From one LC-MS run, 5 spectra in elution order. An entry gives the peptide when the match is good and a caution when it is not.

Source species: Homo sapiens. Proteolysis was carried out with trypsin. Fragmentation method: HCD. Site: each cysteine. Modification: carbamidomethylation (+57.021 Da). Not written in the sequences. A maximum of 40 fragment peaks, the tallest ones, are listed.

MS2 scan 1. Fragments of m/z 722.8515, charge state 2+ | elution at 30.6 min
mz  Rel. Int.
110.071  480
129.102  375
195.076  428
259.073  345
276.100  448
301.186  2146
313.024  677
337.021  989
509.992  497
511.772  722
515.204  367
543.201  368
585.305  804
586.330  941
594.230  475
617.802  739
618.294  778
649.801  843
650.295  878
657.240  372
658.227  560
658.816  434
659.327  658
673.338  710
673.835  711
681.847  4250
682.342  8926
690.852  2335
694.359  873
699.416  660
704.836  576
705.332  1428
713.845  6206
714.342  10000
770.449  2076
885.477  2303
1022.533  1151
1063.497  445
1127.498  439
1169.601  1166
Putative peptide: QM[Oxidation]FHDALREPGK, very high, 99%
Matched peaks:
- 714.34: p-17^2
- 713.85: p-18^2
- 690.85: p-64^2
- 885.48: y(8)
- 301.19: y(3)
- 770.45: y(7)
- 1169.60: y(10)
- 1022.53: y(9)
- 586.33: y(5)
- 649.80: b(11)^2
- 585.31: y(10)^2
- 511.77: y(9)^2
- 699.42: y(6)
- 658.23: b(5)-17
- 110.07: imm(H)
- 276.10: b(2)
- 1127.50: b(9)-17
- 129.10: y(1)-18
- 657.24: b(5)-18
- 543.20: b(4)-17
- 259.07: b(2)-17

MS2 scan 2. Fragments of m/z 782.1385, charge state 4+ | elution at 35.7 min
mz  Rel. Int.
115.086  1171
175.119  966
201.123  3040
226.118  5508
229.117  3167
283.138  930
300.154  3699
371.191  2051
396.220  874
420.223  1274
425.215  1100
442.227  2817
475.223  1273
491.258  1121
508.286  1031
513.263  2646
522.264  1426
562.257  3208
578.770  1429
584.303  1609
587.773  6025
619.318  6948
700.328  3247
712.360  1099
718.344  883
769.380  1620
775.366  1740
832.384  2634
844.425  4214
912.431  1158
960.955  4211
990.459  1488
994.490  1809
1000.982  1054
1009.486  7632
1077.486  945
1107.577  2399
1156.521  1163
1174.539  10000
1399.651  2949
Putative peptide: DLAAAAAQGPQLPPPQAQPQPSGTGGGVSGQDR isolated at M+1, high, 90%
Matched peaks:
- 1174.54: y(13)
- 1009.49: y(21)^2
- 619.32: PPPQAQ internal
- 587.77: y(13)^2
- 226.12: PQ internal
- 960.96: y(20)^2
- 300.15: b(3)
- 700.33: y(15)^2
- 562.26: y(5)
- 229.12: b(2)
- 201.12: a(2)
- 1399.65: y(15)
- 442.23: b(5)
- 513.26: b(6)
- 832.38: y(9)
- 1107.58: b(12)
- 371.19: b(4)
- 994.49: b(11)
- 775.37: y(8)
- 769.38: b(9)
- 584.30: b(7)
- 990.46: y(11)
- 578.77: y(13)-18^2
- 522.26: PPQAQ internal
- 420.22: PPPQ internal
- 475.22: y(4)
- 1156.52: y(13)-18
- 912.43: y(19)^2
- 491.26: PPPQA internal
- 425.22: PQAQ internal
- 712.36: b(8)
- 175.12: y(1)
- 1077.49: y(12)
- 283.14: QGP internal
- 718.34: y(7)
- 396.22: GPQL internal

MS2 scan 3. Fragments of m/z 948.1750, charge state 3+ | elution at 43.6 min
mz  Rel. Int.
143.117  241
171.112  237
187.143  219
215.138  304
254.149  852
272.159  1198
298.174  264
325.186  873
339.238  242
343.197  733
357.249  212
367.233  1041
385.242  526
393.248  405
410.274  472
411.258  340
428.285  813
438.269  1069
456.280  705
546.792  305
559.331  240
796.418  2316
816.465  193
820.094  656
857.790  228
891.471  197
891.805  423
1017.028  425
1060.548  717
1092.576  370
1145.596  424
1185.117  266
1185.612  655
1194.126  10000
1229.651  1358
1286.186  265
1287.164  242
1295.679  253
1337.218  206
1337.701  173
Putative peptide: GLTLAPGLSPARPLFGSDFEKEKQQR, high, 90%
Matched peaks:
- 1194.13: y(21)^2
- 1229.65: y(22)^2
- 272.16: b(3)
- 438.27: b(5)-18
- 367.23: b(4)-18
- 254.15: b(3)-18
- 428.29: a(5)
- 1060.55: y(18)^2
- 456.28: b(5)
- 1185.61: y(21)-17^2
- 385.24: b(4)
- 1017.03: y(17)^2
- 1145.60: y(20)^2
- 891.81: y(24)^3 M+1
- 1092.58: y(8)
- 546.79: y(8)^2
- 215.14: LT internal
- 1185.12: y(21)-18^2
- 1286.19: y(23)^2
- 298.17: LSP internal
- 143.12: a(2)
- 559.33: y(4)
- 171.11: b(2)
- 857.79: y(23)^3
- 187.14: LT-28 internal
- 357.25: a(4)
- 891.47: y(24)^3
- 816.47: y(6)

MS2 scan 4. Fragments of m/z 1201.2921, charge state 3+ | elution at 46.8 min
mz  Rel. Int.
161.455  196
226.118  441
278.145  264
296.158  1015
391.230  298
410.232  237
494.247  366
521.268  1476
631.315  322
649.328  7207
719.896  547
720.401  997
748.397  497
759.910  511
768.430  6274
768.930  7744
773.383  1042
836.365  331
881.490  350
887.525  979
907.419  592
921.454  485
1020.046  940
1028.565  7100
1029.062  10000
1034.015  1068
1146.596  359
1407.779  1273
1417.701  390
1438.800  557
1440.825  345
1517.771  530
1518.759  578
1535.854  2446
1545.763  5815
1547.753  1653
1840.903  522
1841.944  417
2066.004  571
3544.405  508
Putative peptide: LGSDFGSSRPAASLAQPPTPQ[Deamidated]PPPVNGILVPNGFSK, low, 45%; or LGSDFGSSRPAASLAQPPTPQPPPVNGILVPNGFSK isolated at M+1, very low, 15%
The extra dalton could be deamidation or an isotope peak.
Matched peaks for the first candidate:
- 1029.06: y(20)^2
- 768.93: y(15)^2 M+1
- 649.33: y(6)
- 768.43: y(15)^2
- 1545.76: b(16)
- 1535.85: y(15)
- 1034.02: b(21)^2
- 773.38: b(16)^2
- 296.16: PPT internal
- 1020.05: y(20)-18^2
- 907.42: b(9)
- 1438.80: y(14)
- 1517.77: a(16)
- 1840.90: b(19)
- 759.91: y(15)-17^2
- 748.40: y(7)
- 226.12: QP internal
- 1417.70: b(15)
- 631.32: y(6)-18
- 391.23: PPPV internal

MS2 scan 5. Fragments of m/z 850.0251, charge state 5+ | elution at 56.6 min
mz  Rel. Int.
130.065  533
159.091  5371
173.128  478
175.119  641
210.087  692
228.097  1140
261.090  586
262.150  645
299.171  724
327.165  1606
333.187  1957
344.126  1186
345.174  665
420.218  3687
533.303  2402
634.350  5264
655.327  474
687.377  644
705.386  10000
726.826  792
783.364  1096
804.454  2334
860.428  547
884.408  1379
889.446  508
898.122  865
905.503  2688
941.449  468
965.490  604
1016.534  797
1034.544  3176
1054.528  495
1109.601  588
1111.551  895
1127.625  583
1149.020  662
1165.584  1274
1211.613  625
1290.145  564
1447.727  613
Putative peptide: GTSVQSIELVLPPHANHHGNTFGGQIMAWMETVATISASR isolated at M+1, high, 90%
Matched peaks:
- 705.39: y(7)
- 159.09: imm(W)
- 634.35: y(6)
- 420.22: y(4)
- 1034.54: y(10)
- 905.50: y(9)
- 533.30: y(5)
- 804.45: y(8)
- 333.19: y(3)
- 327.17: b(4)-18
- 1165.58: y(11)
- 228.10: b(3)-18
- 898.12: b(26)^3
- 1016.53: y(10)-18
- 299.17: GQI internal
- 345.17: b(4)
- 262.15: y(2)
- 687.38: y(7)-18
- 175.12: y(1)
- 1447.73: b(28)^2
- 965.49: b(28)^3
- 261.09: ME internal
- 1127.63: b(11)
- 1290.15: b(25)^2
- 860.43: b(25)^3